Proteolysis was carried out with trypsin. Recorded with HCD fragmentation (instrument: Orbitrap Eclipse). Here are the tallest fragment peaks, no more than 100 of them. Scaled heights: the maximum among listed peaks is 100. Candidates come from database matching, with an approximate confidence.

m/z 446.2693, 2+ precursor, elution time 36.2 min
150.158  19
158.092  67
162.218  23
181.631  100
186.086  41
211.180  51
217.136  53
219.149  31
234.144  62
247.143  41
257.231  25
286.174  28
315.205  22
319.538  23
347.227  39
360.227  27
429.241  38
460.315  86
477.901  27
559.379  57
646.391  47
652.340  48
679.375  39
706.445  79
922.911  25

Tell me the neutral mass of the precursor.
890.524 Da, found by subtracting 1.00728 from the m/z and multiplying the difference by 2.

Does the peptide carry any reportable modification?
No, there is none to report.

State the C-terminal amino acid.
Residue: lysine (K).

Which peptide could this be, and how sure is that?
NAFVLLSK
ID confidence: 99%

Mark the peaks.
y2 at 234.144, y3 at 347.227, y4 at 460.315, y5 at 559.379, y6 at 706.445, b2 at 186.086, a2 at 158.092, FVL internal at 360.227

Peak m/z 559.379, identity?
Ion y5 is the peak at m/z 559.379: the last 5 residues (VLLSK), charge 1+.